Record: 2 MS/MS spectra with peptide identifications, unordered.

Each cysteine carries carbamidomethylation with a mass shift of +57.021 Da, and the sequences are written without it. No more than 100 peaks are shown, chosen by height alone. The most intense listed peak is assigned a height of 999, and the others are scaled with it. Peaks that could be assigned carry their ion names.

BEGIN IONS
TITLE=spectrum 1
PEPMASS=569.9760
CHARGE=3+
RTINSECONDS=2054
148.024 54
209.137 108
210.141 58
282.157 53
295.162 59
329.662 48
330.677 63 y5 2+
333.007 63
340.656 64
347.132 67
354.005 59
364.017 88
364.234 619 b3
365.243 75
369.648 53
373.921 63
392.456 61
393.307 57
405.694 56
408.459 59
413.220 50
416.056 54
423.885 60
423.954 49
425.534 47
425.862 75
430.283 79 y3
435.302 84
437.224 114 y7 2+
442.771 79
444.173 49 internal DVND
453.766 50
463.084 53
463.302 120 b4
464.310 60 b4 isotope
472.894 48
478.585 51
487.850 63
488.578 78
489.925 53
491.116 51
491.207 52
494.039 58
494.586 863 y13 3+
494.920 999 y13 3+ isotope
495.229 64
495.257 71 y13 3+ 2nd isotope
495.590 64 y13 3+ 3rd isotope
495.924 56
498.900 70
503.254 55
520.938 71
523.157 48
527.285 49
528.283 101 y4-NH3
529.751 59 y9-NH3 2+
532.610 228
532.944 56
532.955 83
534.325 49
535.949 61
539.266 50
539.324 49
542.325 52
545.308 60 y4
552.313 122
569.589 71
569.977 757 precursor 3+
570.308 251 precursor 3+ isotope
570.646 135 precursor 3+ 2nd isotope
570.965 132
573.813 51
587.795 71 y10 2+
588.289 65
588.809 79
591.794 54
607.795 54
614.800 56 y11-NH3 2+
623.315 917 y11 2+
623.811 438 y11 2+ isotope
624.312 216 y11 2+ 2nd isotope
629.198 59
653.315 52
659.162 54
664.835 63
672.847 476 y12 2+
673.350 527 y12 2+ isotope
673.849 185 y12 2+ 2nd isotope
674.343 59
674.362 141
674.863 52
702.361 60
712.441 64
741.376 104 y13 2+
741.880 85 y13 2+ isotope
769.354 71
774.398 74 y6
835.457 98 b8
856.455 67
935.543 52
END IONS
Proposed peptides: {"LLHVAVSDVNDDVRR": "very high, 99%"}
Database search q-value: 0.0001

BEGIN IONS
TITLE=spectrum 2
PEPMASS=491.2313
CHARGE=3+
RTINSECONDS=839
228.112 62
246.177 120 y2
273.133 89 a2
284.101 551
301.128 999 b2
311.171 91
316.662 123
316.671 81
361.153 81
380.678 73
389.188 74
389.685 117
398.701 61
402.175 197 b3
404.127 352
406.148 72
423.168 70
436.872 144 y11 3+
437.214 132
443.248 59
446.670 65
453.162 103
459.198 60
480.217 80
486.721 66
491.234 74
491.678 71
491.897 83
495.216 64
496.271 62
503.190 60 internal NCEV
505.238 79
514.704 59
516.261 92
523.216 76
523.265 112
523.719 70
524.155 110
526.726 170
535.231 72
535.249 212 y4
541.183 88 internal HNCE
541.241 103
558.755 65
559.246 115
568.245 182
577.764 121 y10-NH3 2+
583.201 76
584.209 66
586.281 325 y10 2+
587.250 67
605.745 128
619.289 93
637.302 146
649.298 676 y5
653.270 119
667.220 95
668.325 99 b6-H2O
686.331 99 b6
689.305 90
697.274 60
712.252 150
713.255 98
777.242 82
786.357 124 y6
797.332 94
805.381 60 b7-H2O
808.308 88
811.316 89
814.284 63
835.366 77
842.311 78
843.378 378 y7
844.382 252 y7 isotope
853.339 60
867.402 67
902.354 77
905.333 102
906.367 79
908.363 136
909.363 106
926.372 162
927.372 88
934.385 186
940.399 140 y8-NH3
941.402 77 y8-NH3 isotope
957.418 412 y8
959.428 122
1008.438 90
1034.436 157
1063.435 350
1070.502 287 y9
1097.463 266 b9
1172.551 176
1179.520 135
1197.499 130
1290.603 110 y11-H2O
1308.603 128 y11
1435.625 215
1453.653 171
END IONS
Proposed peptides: {"YHTINGHNCEVK": "very high, 99%"}
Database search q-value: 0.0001

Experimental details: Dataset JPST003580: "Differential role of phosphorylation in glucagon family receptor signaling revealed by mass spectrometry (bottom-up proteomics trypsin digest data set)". Biological source: Homo sapiens. FreeStyle 293-F lysates; anti-FLAG (or streptavidin) enrichment on AssayMap Bravo; reduction, alkylation, trypsin/Lys-C digest; nanoElute C18 80 min gradient on timsTOF Pro, DDA-PASEF and DIA-PASEF; Mascot search and Skyline quantification. Cleavage enzyme: trypsin.